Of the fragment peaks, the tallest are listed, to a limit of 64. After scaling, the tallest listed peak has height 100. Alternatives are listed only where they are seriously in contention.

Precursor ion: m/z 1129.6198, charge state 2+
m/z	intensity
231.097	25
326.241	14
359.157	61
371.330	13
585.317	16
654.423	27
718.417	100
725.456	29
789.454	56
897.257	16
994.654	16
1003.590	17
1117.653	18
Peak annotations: b2 231.097, b3 359.157, b5 585.317, y6-CH4SO 654.423, y6 718.417, y7-CH4SO 725.456, y7 789.454, y9 1003.590
Top hit: TEQLLENLTVNTIAPIM(+15.99)LTK
Confidence: 90%
Modified residues: oxidation on M17
Calculated monoisotopic mass: 2257.2239 Da
Explained intensity: 81%
Protein match: Uncharacterized protein LOC113504571 (LOC113504571, A0A7E5WPP9)
Residues: 101-120
Species: Trichoplusia ni
Precursor neutral mass: 2257.225 Da

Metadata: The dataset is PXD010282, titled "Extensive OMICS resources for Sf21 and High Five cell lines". The study covers Spodoptera frugiperda and Trichoplusia ni. Digested with trypsin. Fragments with a clear isotope pattern were recalculated as singly charged ions.